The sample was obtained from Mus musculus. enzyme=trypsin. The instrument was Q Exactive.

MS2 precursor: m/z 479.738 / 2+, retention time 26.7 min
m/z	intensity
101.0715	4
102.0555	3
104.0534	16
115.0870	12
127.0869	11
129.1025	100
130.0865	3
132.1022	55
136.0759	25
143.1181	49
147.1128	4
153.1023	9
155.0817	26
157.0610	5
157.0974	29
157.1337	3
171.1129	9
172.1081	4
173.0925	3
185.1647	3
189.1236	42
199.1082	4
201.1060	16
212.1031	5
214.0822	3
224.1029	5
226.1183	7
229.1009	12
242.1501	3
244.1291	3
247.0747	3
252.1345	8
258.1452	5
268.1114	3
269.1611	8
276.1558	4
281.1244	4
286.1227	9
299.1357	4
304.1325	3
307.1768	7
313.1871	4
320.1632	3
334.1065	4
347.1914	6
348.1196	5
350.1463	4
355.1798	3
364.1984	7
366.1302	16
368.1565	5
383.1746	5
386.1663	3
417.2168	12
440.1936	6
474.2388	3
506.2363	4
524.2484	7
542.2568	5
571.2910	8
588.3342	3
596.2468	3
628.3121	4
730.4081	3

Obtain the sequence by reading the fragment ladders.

The 2+ precursor at m/z 479.738 corresponds to a neutral mass of 957.461 Da.

Start at 19.018 (water plus a proton) and follow the y series from the C-terminus:
y1 132.1022: +113.0844 = L/I
y2 189.1236: +57.0214 = G
y3 320.1632: +131.0396 = M
y4 417.2168: +97.0536 = P
y5 474.2388: +57.0220 = G
y6 571.2910: +97.0522 = P
y7 628.3121: +57.0211 = G
Delta (MH+ - last y): 330.16 = unidentified residues

b ions, from the N-terminus, starting at a proton (1.007):
b ion 157.0974: +156.0901 = a gap consistent with R, or G + V
b ion 244.1291: +87.0317 = S
b ion 542.2568: +298.1277 = unidentified residues

From b 244.1291, y 628.3121 and the neutral mass: 87.03 = S

Together the steps give <gap 156.0901>SSGPGPMGL, with each open stretch written as its mass. L is written for L/I.

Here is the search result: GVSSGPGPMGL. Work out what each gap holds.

The gap of 156.0901 is GV, calculated 156.090.
The whole peptide comes to 957.459 Da, against 957.461 measured.

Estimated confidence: 99%
Annotated peaks:
129.10: a2
132.10: y1
189.12: y2
157.10: b2
155.08: internal GP
201.11: internal PM-CO
104.05: imm M
229.10: internal PM
417.22: y4
127.09: internal GP-CO
286.12: internal GPM
171.11: y2-H2O
571.29: y6
252.13: internal PGP
226.12: b3-H2O
524.25: b7-H2O
440.19: internal PGPMG
542.26: b7
212.10: internal GPG
383.17: internal PGPM
628.31: y7
299.14: internal SGPG
320.16: y3
244.13: b3
474.24: y5